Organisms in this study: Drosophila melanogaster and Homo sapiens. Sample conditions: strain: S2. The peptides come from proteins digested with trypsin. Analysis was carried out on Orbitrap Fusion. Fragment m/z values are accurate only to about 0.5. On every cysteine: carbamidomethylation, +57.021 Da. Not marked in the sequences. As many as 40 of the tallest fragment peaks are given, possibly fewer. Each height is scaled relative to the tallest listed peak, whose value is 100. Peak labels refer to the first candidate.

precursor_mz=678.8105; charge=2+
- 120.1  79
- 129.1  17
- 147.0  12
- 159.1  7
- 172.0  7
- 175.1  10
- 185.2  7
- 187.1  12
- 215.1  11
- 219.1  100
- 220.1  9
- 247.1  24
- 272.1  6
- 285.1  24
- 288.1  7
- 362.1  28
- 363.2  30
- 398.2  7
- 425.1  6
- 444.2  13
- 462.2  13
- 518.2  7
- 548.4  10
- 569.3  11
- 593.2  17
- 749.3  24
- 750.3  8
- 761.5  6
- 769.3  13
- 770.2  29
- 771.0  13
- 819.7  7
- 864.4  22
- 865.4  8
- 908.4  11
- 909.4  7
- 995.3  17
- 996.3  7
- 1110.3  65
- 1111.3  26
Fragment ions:
  147.0 y1
  363.2 y3
  462.2 y4
  593.2 y5
  749.3 y7
  864.4 y8
  995.3 y9
  1110.3 y10
  247.1 b2
  362.1 b3
  129.1 y1-18
  444.2 y4-18
  219.1 a2
  750.3 y7 13C
  865.4 y8 13C
  996.3 y9 13C
  1111.3 y10 13C
Best candidate: FVDMN[Deamidated]GVMVSEK
Confidence in the match: confident
Alternative assignments: nothing close
Calculated monoisotopic mass: 1355.6101 Da
Precursor mass error: -2.7 ppm
Share of listed intensity explained: 58%
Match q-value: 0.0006
Source protein: Nuclear nucleic acid-binding protein C1D (Rrp47, Q9VXL4)
Taxon: Drosophila melanogaster
Order not shown by the fragments: F1-V2, G6-V7, S10-E11